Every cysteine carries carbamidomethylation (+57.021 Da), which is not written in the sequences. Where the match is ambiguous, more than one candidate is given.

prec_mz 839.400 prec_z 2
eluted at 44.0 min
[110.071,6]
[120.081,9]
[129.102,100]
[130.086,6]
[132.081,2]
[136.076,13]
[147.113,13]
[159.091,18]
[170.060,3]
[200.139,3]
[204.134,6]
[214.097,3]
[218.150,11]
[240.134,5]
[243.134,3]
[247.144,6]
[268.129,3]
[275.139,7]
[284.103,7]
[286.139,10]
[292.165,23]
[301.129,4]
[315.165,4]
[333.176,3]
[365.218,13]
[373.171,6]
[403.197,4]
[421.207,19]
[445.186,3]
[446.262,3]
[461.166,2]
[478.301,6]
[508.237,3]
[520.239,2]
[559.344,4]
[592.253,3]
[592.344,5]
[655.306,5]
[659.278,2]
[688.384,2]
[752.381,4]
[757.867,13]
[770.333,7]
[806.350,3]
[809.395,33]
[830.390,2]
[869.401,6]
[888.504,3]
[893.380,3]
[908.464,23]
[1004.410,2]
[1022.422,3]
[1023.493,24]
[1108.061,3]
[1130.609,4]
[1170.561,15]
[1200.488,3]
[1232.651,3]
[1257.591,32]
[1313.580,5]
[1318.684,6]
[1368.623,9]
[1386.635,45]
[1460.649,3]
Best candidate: YKESFDVGCNLFAK (confidence 99%)
Modifications: only the fixed ones
Molecular formula: C76H112N18O23S
Monoisotopic mass: 1676.7868 Da
Intensity explained: 77%
Bond coverage: 13 of 13
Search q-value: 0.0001
Protein: Chloride intracellular channel protein 2 (CLIC2, O15247)
Organism: Homo sapiens
Order not fixed by the main ion series: none
Peak labels:
129.10  y1-H2O
1386.64  y12
809.40  y7
1257.59  y11
1023.49  y9
292.17  b2
908.46  y8
421.21  b3
1170.56  y10
757.87  y13^2+
136.08  immonium Y
365.22  y3
147.11  y1
218.15  y2
120.08  immonium F
1368.62  y12-H2O
275.14  b2-NH3
770.33  b6
130.09  y1-NH3
869.40  b7
478.30  y4
1313.58  b11
592.34  y5
655.31  b5
403.20  b3-H2O
752.38  y6
1200.49  b10
508.24  b4
445.19  internal GCNL
200.14  y2-H2O
1460.65  b12
830.39  parent-H2O^2+

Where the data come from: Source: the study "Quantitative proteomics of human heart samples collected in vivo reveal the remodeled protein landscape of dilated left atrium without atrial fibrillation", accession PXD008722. The sample is from Homo sapiens. Sample conditions: material: right atrium biopsy; clinical group: mitral valve regurgitation; fraction: 12. The digesting enzyme was trypsin. The measurements used Q Exactive as the mass spectrometer and HCD for fragmentation.